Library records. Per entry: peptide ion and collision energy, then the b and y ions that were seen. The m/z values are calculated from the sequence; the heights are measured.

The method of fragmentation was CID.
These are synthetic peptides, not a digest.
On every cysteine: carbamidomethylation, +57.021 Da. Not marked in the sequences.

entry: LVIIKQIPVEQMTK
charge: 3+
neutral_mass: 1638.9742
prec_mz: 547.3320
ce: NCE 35
714.4182	100 <y12^2>
416.7153	21 <y7^2>
832.4233	18 <y7>
657.8762	13 <y11^2>
808.5655	11 <b7>
213.1598	9 <b2>
404.7864	5 <b7^2>
695.4814	5 <b6>
601.3341	4 <y10^2>
636.3021	4 <y5>
439.3279	3 <b4>
735.3705	3 <y6>
763.9524	3 <y13^2>
326.2438	2 <b3>
453.3128	2 <b8^2>
502.8470	2 <b9^2>
537.2866	2 <y9^2>
696.9178	2 <b12^2>
507.2596	1 <y4>
747.4417	1 <b13^2>

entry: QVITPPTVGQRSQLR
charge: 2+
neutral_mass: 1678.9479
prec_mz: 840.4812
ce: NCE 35
619.8518	100 <y11^2>
776.4519	45 <y14^2>
670.3757	36 <y12^2>
1238.6964	36 <y11>
1505.8435	27 <b14>
503.2936	18 <y4>
726.9177	18 <y13^2>
787.4533	18 <y6>
753.4254	9 <b14^2>

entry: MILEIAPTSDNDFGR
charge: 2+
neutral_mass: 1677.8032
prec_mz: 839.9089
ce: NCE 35
1008.4381	100 <y9>
1079.4752	48 <y10>
671.3796	32 <b6>
600.3425	14 <b5>
487.2585	11 <b4>
1192.5593	11 <y11>
717.8466	10 <y13^2>
540.2413	9 <y10^2>
810.3376	4 <y7>
1321.6019	4 <y12>
723.3057	3 <y6>
358.2159	2 <b3>
379.2088	2 <y3>
608.2787	2 <y5>
911.3854	2 <y8>
1434.6859	2 <y13>
504.7227	1 <y9^2>
661.3046	1 <y12^2>
869.4801	1 <b8>
956.5121	1 <b9>
1300.6089	1 <b12>

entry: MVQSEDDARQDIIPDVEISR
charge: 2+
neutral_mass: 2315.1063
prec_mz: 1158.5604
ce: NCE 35
756.4125	100 <y13^2>
603.3461	89 <y5>
1713.7748	79 <b15>
1041.5939	75 <y9>
1275.5270	68 <b11>
813.9259	43 <y14^2>
815.4258	39 <y7>
1501.6952	34 <b13>
928.5098	18 <y8>
1388.6111	17 <b12>
871.4394	9 <y15^2>
1032.4415	9 <b9>
1511.8176	9 <y13>
1284.6794	8 <y11>
375.2350	7 <y3>
1941.8859	6 <b17>
805.3033	5 <b7>
504.2776	3 <y4>
935.9607	3 <y16^2>
979.4767	3 <y17^2>
1812.8433	3 <b16>
718.3730	2 <y6>
1043.5060	2 <y18^2>
751.3512	1 <b13^2>
906.9253	1 <b16^2>

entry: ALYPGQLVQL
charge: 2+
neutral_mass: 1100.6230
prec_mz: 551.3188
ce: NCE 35
754.4457	100 <y7>
348.1918	36 <b3>
842.4771	18 <b8>
630.3246	13 <b6>
472.3130	11 <y4>
260.1605	10 <y2>
970.5356	6 <b9>
743.4086	5 <b7>
359.2289	4 <y3>
185.1284	3 <b2>
502.2660	3 <b5>
445.2445	2 <b4>
657.3930	1 <y6>